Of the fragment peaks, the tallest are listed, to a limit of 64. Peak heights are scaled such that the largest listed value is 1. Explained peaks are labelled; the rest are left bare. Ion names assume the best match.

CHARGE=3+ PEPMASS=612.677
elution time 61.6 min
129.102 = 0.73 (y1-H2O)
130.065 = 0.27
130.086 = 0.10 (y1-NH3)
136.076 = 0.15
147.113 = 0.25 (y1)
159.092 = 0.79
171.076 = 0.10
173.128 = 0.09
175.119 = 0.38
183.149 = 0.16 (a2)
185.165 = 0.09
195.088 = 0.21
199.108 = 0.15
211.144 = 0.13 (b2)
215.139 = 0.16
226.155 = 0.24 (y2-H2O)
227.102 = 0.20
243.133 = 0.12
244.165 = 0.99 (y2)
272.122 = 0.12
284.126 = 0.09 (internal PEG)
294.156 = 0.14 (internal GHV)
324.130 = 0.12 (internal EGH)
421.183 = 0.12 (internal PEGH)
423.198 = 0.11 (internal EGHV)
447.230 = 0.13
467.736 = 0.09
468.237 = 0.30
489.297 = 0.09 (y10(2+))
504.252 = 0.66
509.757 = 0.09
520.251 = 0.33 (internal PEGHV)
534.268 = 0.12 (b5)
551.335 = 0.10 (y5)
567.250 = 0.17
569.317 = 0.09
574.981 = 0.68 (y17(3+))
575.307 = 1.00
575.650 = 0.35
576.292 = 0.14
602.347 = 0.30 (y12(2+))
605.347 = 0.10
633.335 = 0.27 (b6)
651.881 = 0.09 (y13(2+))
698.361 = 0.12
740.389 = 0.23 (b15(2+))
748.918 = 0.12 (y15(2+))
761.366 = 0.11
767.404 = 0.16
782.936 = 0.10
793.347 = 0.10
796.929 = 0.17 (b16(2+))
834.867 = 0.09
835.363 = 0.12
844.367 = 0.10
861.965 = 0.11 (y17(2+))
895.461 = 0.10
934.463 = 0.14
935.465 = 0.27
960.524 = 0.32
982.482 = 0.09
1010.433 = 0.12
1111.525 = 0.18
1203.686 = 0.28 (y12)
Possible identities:
- LPEGHVPEGAGLKGHLPK (confidence 0.99)
Modifications: none; Elemental formula: C83H134N24O23; Calculated monoisotopic mass: 1835.0054 Da; Explained intensity: 43%; Backbone bonds with an ion: 10 of 17; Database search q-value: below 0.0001; Protein match: Protein AHNAK2 (AHNAK2, Q8IVF2); Residues the ladder does not order: G4-H5, P7-E8, G9-K13, G14-H15

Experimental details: Organisms in this study: Homo sapiens and Mus musculus. The digestion used trypsin. Tandem mass spectra were obtained on Q Exactive.